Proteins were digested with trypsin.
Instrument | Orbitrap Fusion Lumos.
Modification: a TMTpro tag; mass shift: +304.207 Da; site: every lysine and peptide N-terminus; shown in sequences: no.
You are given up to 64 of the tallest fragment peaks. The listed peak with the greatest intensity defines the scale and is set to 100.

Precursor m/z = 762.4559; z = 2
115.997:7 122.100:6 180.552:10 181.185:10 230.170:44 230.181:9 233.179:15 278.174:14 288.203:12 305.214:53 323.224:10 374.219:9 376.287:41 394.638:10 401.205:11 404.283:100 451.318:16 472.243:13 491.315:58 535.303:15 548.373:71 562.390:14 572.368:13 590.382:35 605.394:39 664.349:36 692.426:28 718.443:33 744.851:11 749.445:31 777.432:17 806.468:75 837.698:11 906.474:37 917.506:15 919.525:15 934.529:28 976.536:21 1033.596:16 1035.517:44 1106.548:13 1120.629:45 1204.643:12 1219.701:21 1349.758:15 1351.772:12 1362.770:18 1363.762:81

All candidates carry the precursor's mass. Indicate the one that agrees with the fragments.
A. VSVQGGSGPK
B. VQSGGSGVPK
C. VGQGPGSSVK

Candidate A.

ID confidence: near certain
Annotation:
305.214  cleaved tag
376.287  a1
404.283  b1
451.318  y1
491.315  b2
548.373  y2
562.390  a3
572.368  b3-H2O
590.382  b3
605.394  y3
692.426  y4
718.443  b4
749.445  y5
806.468  y6
917.506  y7-NH3
919.525  b7
934.529  y7
976.536  b8
1033.596  y8
1120.629  y9